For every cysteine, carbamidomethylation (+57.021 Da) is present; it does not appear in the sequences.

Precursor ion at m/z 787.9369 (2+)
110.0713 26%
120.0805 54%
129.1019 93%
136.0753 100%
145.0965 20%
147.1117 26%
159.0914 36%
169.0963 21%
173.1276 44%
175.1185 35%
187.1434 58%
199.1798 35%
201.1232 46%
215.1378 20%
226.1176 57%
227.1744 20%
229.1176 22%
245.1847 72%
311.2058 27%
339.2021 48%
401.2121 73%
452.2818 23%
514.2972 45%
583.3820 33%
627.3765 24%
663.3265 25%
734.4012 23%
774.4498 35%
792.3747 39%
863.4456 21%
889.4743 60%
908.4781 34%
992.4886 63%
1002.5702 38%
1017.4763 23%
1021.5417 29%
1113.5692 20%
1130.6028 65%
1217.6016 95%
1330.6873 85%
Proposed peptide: TVKEYLEEPAGLIL
Reliability: very likely
Modifications: none; Precursor error: -0.7 ppm; Share of listed intensity explained: 44%; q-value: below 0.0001; Source protein: Dihydrolipoamide acetyltransferase component of pyruvate dehydrogenase complex (BATR1942_01650, A0ABM5LTZ1); Location: 387-400; Species: Bacillus atrophaeus; Neutral mass: 1573.859 Da
Annotation: 245.1847 -> y2, 583.3820 -> y6, 201.1232 -> b2, 734.4012 -> b6, 863.4456 -> b7, 992.4886 -> b8, 1217.6016 -> b11, 1330.6873 -> b12, 227.1744 -> y2-H2O, 311.2058 -> b3-H2O, 173.1276 -> a2, 226.1176 -> internal-PAG, 339.2021 -> internal-PAGL, 452.2818 -> internal-PAGLI, 136.0753 -> imm. Y
Likely interfering peptide: TAIGKEETLSTVQLDFLLPER, charge 3, m/z 787.43; its peaks: 175.1185 -> y1, 401.2121 -> y3, 514.2972 -> y4, 627.3765 -> y5, 774.4498 -> y6, 889.4743 -> y7

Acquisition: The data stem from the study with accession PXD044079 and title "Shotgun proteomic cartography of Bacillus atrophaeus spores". The sample was prepared from Bacillus atrophaeus ATCC 9372. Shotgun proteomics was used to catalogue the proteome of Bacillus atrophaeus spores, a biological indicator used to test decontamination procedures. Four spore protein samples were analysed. Enzyme: trypsin. Run on Q Exactive HF.